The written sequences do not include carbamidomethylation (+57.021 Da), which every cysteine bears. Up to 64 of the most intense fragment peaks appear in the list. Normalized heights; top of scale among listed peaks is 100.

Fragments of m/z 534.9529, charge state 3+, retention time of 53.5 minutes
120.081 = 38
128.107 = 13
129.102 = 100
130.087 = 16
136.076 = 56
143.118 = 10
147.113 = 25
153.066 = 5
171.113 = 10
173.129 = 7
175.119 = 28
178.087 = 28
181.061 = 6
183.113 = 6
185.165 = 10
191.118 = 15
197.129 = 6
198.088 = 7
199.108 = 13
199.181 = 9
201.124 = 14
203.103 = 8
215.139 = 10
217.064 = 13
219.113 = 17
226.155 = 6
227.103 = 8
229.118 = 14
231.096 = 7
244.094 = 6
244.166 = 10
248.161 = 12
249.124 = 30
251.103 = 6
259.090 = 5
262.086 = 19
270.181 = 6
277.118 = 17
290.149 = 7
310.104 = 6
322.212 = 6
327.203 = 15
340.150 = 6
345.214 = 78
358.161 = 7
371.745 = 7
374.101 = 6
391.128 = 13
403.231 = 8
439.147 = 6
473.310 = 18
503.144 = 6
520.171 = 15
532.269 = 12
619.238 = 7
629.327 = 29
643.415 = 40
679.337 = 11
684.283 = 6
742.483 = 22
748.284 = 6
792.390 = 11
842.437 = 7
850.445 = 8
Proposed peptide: M[+15.9949]NEEVEIVGIKPTK 99%
Molecular formula: C69H119N17O24S
Calculated mass: 1601.8335 Da
Share of listed intensity explained: 45%
Cleavages seen: 11 of 13
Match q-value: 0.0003
Peak assignments:
ion	m/z
y(1)-H2O	129.102
y(3)	345.214
y(6)	643.415
y(1)	147.113
y(7)	742.483
b(2)	262.086
y(4)	473.310
y(1)-NH3	130.087
b(4)	520.171
y(3)-H2O	327.203
b(3)	391.128
y(2)	248.161
b(5)	619.238
b(2)-CH4SO	198.088
internal EEV	358.161
y(7)++	371.745
internal IVG	270.181
y(6)++	322.212
b(3)-NH3	374.101
b(6)-CH4SO	684.283
b(6)	748.284
internal EEV-H2O	340.150
b(4)-NH3	503.144

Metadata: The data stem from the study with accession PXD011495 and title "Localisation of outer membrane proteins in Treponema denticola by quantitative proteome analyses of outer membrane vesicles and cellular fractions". The sample is from Treponema denticola ATCC 35405. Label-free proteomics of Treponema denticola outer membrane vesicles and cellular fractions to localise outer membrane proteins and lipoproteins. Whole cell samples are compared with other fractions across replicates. Recorded for this sample: strain: ATCC 35405. The proteins underwent trypsin digestion. Fragmentation by HCD; spectra measured on Q Exactive.